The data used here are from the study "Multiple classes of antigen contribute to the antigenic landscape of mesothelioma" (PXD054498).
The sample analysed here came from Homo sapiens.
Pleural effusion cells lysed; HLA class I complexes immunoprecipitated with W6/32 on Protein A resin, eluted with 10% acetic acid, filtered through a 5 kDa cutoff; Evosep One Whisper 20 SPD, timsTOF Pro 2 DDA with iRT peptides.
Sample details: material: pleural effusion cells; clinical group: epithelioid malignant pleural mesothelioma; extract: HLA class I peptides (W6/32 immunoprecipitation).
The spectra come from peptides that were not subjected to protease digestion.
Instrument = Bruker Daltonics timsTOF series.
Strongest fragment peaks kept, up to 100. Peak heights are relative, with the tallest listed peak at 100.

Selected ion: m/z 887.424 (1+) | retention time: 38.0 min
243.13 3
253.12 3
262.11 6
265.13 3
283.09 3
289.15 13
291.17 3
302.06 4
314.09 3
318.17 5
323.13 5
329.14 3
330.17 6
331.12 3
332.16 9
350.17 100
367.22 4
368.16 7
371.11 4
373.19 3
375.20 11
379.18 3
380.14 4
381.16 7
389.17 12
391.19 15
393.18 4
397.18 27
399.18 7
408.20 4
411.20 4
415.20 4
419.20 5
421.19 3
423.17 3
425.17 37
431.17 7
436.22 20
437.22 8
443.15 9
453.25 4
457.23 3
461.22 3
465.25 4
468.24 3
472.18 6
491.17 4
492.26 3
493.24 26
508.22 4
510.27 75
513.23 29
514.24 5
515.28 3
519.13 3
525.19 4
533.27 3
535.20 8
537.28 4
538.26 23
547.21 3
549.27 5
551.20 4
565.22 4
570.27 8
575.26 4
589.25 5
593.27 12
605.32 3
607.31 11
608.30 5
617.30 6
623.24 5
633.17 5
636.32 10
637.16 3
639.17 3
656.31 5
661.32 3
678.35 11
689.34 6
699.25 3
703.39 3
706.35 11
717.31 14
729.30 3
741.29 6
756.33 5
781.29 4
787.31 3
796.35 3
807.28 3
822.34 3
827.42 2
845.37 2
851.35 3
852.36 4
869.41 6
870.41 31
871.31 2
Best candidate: IGFGYPAY 99%
Mods: none
Formula: C45H58N8O11
Calculated monoisotopic mass: 886.4225 Da
Backbone bonds with an ion: 5 of 7
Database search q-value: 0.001
Source protein: Receptor expression-enhancing protein 5 (REEP5, Q00765)
Protein's organism: Homo sapiens
Neutral mass: 886.417 Da
Order not fixed by the main ion series: I1-G2, F3-G4
Ions assigned: y2 at 253.12; y3 at 350.17; y4 at 513.23; y6 at 717.31; b4 at 375.20; b5 at 538.26; b7 at 706.35; y3-H2O at 332.16; b6-H2O at 617.30; a5 at 510.27; a7 at 678.35; p-H2O at 869.41; p-NH3 at 870.41; internal FGY at 368.16; internal GFGY at 425.17; y4 M+1 at 514.24